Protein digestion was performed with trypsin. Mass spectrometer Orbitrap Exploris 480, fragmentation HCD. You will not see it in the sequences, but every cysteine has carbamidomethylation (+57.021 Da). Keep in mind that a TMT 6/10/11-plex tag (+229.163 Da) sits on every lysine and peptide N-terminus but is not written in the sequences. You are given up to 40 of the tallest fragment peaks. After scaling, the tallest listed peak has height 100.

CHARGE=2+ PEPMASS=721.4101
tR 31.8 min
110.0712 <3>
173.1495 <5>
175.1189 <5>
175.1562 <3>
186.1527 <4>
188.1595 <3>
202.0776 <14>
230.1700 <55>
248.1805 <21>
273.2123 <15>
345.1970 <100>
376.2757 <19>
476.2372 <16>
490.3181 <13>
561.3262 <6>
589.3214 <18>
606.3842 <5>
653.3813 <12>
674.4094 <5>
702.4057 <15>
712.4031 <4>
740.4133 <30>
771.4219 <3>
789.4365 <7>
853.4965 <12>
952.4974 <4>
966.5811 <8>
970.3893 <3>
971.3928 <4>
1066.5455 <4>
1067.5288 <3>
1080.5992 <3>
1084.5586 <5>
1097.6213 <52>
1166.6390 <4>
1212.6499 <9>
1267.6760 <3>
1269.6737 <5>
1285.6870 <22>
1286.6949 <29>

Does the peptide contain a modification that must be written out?
The answer is yes: deamidation on N1.

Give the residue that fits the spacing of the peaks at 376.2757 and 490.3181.
A difference of 114.0424 is observed; it matches asparagine (N), residue mass 114.0429.

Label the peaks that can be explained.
{"intact tag": 230.1700, "b1": 345.1970, "y1": 376.2757, "b2": 476.2372, "y2": 490.3181, "a3": 561.3262, "b3": 589.3214, "y3": 653.3813, "a4": 674.4094, "b4": 702.4057, "precursor-H2O++": 712.4031, "y4": 740.4133, "b5-H2O": 771.4219, "b5": 789.4365, "y5": 853.4965, "b6": 952.4974, "y6": 966.5811, "b7": 1066.5455, "y7-NH3": 1080.5992, "y7": 1097.6213}

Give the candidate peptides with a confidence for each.
N[Deamidated]MLISYNK
Chance of being right: 0.99

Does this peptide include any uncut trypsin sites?
No, none.